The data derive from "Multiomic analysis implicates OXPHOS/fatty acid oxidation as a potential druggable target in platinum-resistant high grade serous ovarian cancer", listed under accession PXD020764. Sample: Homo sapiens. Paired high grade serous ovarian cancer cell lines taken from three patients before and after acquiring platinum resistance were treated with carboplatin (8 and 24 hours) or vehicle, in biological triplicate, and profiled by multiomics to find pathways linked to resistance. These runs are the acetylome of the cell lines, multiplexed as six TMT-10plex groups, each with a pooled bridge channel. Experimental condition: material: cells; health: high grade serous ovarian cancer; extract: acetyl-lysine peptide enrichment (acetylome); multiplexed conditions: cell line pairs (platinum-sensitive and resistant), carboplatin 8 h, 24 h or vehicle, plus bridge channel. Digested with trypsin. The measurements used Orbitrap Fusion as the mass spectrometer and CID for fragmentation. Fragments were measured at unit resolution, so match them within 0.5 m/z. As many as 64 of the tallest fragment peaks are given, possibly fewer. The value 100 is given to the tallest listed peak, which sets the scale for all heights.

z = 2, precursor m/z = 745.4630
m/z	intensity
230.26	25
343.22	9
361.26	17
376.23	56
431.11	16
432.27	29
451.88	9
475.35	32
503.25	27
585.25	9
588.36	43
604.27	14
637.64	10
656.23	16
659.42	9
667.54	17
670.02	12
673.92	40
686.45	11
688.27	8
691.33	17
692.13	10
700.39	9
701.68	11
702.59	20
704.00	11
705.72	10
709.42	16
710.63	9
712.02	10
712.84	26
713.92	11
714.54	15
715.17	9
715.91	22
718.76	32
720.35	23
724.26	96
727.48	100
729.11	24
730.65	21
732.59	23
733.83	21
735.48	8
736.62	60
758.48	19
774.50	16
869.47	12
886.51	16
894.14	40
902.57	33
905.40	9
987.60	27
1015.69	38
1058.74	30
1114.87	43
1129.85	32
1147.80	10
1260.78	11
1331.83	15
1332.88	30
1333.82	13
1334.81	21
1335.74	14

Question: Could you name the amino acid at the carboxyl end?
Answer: It is lysine (K).

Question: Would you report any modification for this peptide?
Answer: Yes, the peptide bears a TMT 6/10/11-plex tag on the N-terminus, acetylation on K6 and a TMT 6/10/11-plex tag on K9.

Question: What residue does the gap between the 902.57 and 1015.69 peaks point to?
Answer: The gap amounts to 113.12; the matching residue is leucine or isoleucine (L/I) at residue mass 113.08.

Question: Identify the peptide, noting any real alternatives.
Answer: (+229.16)-MAATQK(+42.01)LVK(+229.16)
Assignment confidence: 99%
Competing matches: none close

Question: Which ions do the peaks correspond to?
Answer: 376.23 = y_1 | 588.36 = y_3 | 758.48 = y_4 | 886.51 = y_5 | 987.60 = y_6 | 1058.74 = y_7 | 1129.85 = y_8 | 361.26 = b_1 | 432.27 = b_2 | 503.25 = b_3 | 604.27 = b_4 | 732.59 = b_5 | 902.57 = b_6 | 1015.69 = b_7 | 1114.87 = b_8 | 714.54 = b_5-H2O | 475.35 = y_2 or a_3 | 736.62 = precursor-H2O²⁺

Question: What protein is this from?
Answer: AN1-type zinc finger protein 1 (ZFAND1, Q8TCF1), residues 108 to 116.

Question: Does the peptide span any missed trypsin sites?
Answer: Missed sites: 0.

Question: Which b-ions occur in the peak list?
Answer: b1, b2, b3, b4, b5, b6, b7 and b8.